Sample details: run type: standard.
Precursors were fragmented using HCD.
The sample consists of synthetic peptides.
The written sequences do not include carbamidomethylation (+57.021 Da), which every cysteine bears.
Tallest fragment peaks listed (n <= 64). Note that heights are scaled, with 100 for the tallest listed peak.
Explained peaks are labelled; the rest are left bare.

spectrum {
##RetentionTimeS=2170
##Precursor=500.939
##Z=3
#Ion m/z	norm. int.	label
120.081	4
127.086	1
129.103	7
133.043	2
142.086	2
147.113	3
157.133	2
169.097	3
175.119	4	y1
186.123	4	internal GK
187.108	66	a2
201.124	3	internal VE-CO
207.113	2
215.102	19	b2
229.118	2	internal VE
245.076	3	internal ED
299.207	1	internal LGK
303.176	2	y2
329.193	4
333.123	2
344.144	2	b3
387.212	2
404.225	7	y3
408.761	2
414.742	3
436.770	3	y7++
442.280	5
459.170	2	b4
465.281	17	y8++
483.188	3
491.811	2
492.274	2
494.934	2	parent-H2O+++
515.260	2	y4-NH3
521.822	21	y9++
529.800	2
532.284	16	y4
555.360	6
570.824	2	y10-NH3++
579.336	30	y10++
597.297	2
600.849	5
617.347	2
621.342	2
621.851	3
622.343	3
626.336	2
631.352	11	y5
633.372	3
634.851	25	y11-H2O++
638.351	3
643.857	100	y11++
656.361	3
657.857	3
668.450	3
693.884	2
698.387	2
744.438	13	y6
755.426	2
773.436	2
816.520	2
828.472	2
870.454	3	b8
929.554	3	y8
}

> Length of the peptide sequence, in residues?
13 residues.

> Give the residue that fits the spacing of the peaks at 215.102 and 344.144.
Gap: 129.042 | Match: glutamate (E) | Residue mass: 129.043

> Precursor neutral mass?
That works out to 1499.795 Da: (m/z − 1.00728) × 3.

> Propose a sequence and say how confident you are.
1) DVEDLGKLVQTQR (99%)

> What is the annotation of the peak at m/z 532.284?
Ion: y4. m/z: 532.284. Corresponds to the last 4 residues (QTQR), charge 1+.